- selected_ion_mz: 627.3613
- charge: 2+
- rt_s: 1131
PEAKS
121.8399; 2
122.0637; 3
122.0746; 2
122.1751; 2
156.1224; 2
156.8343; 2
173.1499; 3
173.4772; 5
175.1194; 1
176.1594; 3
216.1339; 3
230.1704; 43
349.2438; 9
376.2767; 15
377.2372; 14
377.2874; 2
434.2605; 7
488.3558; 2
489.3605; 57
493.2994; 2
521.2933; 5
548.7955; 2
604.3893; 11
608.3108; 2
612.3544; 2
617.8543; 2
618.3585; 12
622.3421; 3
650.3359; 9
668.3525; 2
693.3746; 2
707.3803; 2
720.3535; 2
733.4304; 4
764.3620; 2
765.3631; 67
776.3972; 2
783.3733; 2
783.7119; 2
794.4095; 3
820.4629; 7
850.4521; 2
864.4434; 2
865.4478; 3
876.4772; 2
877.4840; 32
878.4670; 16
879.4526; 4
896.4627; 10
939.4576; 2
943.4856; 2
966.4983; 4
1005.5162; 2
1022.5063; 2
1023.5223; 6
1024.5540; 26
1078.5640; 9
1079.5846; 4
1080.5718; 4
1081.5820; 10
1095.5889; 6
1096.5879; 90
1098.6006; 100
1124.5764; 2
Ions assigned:
ion	m/z
cleaved tag	230.1704
a(1)	349.2438
y(1)	376.2767
b(1)	377.2372
b(2)	434.2605
y(2)	489.3605
a(3)	493.2994
b(3)	521.2933
y(3)	604.3893
precursor-H2O(2+)	618.3585
a(4)	622.3421
b(4)	650.3359
y(4)	733.4304
b(5)	765.3631
y(5)	820.4629
y(6)	877.4840
Sequence: (+229.16)-FGSEDLK(+229.16) [99%]
Modifications: a TMT 6/10/11-plex tag on the N-terminus and a TMT 6/10/11-plex tag on K7
Precursor error: +0.9 ppm
Backbone bonds with an ion: 6 of 6
Protein match: Nucleotide-diphospho-sugar transferase domain-containing protein (CHLRE_02g111000v5, A8I3B1)
Measured neutral mass: 1252.708 Da

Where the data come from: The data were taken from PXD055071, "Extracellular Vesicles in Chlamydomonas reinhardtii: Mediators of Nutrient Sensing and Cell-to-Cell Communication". The analysed material came from Chlamydomonas reinhardtii. Proteolytic enzyme: trypsin. These are HCD spectra acquired on Orbitrap Fusion.